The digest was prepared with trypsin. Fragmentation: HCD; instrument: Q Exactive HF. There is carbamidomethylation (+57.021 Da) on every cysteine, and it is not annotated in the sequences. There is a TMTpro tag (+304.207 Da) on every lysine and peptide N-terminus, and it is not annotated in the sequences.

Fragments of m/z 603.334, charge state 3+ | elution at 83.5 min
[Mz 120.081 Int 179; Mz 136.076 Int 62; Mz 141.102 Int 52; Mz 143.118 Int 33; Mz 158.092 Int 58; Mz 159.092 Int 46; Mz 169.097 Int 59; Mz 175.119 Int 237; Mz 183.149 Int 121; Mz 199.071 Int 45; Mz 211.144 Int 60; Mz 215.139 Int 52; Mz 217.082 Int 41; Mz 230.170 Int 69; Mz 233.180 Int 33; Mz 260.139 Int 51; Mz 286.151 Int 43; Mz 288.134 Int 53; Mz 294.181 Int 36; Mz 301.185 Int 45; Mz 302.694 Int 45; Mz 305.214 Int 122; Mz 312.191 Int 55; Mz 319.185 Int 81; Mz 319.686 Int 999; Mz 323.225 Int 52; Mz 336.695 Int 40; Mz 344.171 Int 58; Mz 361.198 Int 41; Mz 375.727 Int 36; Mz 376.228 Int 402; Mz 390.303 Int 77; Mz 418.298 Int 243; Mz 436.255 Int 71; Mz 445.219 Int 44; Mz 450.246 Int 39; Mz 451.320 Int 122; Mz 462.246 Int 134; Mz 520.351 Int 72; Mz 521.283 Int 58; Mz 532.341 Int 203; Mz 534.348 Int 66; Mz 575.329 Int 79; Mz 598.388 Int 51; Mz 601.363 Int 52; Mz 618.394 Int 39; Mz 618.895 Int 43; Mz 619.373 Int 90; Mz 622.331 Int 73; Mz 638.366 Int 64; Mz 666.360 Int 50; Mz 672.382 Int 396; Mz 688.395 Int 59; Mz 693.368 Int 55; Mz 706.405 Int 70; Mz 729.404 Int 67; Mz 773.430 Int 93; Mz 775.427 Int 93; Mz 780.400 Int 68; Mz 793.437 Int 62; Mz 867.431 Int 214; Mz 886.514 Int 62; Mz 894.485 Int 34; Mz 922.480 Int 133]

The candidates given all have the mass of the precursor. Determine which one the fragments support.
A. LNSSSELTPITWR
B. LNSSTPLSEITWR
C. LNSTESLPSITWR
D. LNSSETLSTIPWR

Pick A, LNSSSELTPITWR. Matched b and y ions: 14 for A, 8 for B, 7 for C and 8 for D.

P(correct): 99%
Ions assigned:
y1-NH3 158.092
immonium W 159.092
y1 175.119
internal LTP-H2O 294.181
tag ion 305.214
internal LTP 312.191
y5++ 336.695
y2-NH3 344.171
y2 361.198
a1 390.303
b1 418.298
y3-NH3 445.219
y3 462.246
b2 532.341
y4 575.329
b3-H2O 601.363
b3 619.373
y5 672.382
b4-H2O 688.395
b4 706.405
y6 773.430
b5-H2O 775.427
b5 793.437
y7 886.514
a6 894.485
b6 922.480